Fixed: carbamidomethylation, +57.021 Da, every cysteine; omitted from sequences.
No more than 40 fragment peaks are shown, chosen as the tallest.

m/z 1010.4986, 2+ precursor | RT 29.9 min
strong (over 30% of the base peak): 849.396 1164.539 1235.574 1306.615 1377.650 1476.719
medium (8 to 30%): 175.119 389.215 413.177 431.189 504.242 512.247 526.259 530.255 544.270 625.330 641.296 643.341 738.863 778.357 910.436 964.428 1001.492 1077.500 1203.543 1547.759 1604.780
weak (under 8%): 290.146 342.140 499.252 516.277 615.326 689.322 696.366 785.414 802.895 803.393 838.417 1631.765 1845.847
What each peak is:
| m/z | ion |
|---|---|
| 1377.650 | y13 |
| 1306.615 | y12 |
| 1235.574 | y11 |
| 1164.539 | y10 |
| 849.396 | y7 |
| 1476.719 | y14 |
| 641.296 | y5 |
| 175.119 | y1 |
| 964.428 | y8 |
| 1604.780 | y16 |
| 544.270 | b7 |
| 389.215 | y3 |
| 778.357 | y6 |
| 504.242 | y4 |
| 526.259 | b7-H2O |
| 1077.500 | y9 |
| 643.341 | b8 |
| 1001.492 | parent-H2O^2 |
| 625.330 | b8-H2O |
| 910.436 | y19^2 |
| 1547.759 | y15 |
| 738.863 | y14^2 |
| 689.322 | y13^2 |
| 803.393 | y16^2+i |
| 696.366 | b9-H2O |
| 516.277 | a7 |
| 802.895 | y16^2 |
| 1631.765 | b18 |
| 838.417 | y17^2 |
| 785.414 | b10 |
| 290.146 | y2 |
Possible identities:
1. LSGSAGAVAAASLDAHHDVDR, confident
Mods: none
Theoretical neutral mass: 2018.9770 Da
Explained intensity: 89%
Bonds covered: 18 of 20
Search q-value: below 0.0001
Source protein: Ribosome hibernation promoting factor (hpf, Q0RR58)
Location: 233-253
Organism: Frankia alni
Precursor neutral mass: 2018.983 Da
Order not fixed by the main ion series: L1-S2, G3-S4

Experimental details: Derived from Frankia alni ACN14a. Conditions of this sample: strain: ACN14a. Proteolysis was carried out with trypsin. Mass spectrometer: Q Exactive.